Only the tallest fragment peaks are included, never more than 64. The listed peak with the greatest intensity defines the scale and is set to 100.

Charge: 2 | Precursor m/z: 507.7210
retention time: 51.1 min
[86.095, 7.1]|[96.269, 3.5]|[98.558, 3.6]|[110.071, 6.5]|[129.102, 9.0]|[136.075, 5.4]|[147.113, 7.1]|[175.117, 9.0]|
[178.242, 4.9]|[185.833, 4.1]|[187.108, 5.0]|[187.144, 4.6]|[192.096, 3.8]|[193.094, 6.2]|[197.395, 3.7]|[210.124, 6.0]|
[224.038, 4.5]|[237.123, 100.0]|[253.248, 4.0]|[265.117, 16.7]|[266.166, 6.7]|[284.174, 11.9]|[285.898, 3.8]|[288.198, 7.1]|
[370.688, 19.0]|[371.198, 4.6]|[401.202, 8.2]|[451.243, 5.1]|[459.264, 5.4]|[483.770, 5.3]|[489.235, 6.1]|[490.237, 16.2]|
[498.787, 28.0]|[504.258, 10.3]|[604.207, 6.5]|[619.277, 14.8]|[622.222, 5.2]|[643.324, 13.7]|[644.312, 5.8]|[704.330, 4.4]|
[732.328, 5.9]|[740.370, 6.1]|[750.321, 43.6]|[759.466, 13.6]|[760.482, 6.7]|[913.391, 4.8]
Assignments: [(147.113, "y1"), (284.174, "y2"), (504.258, "y4"), (619.277, "y5"), (750.321, "y6"), (913.391, "y7"), (265.117, "b2"), (129.102, "y1-H2O"), (732.328, "y6-H2O"), (237.123, "a2"), (110.071, "Imm-H"), (136.075, "Imm-Y")]
Likeliest peptide: TYMDGYHK, very strong
Modifications: none; Molecular formula: C45H63N11O14S; Calculated monoisotopic mass: 1013.4277 Da; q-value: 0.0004; Observed mass: 1013.427 Da

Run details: Sample conditions: organism: Saccharomyces cerevisiae. Proteins were digested with trypsin. Fragment ions were generated by HCD.